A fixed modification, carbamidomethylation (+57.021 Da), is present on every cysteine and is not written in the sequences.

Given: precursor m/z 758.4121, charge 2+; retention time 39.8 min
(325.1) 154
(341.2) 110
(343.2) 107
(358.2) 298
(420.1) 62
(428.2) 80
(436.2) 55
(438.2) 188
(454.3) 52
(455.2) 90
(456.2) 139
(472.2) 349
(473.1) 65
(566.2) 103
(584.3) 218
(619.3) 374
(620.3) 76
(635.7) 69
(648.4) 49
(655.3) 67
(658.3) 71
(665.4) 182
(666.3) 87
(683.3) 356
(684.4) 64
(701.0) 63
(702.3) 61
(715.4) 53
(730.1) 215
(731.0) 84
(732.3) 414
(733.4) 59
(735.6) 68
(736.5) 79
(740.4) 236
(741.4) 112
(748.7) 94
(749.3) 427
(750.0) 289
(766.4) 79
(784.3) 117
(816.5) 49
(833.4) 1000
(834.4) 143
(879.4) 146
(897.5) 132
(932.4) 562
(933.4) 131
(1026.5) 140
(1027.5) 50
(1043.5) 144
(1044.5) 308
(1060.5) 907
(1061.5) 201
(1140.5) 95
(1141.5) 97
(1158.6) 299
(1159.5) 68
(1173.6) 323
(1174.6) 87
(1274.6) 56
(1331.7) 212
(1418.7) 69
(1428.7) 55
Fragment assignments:
358.2 y3
472.2 y4
619.3 y5
732.3 y6
833.4 y7
932.4 y8
1060.5 y9
1173.6 y10
1274.6 y11
1331.7 y12
1418.7 y13
343.2 b4
456.2 b5
584.3 b6
683.3 b7
784.3 b8
897.5 b9
1044.5 b10
1158.6 b11
341.2 y3-17
454.3 y4-18
455.2 y4-17
715.4 y6-17
816.5 y7-17
1043.5 y9-17
325.1 b4-18
438.2 b5-18
566.2 b6-18
665.4 b7-18
766.4 b8-18
879.4 b9-18
1026.5 b10-18
1140.5 b11-18
1141.5 b11-17
428.2 a5
655.3 a7
749.3 precursor-18^2
473.1 y4 isotope
620.3 y5 isotope
666.3 b7-18 isotope
684.4 b7 isotope
733.4 y6 isotope
834.4 y7 isotope
933.4 y8 isotope
1061.5 y9 isotope
1159.5 b11 isotope
1174.6 y10 isotope
Shortlist:
* PSGTIQVTLFNPNK (confidence 0.99)
PTMs: none; Molecular formula: C68H110N18O21; Explained intensity: 85%; Bond coverage: 11 of 13; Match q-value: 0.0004; Cleavage: one end was not made by the enzyme

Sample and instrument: These are CID spectra acquired on Orbitrap Fusion ETD. The fragment scans are low resolution (about ±0.5 m/z). The peptides are synthetic standards.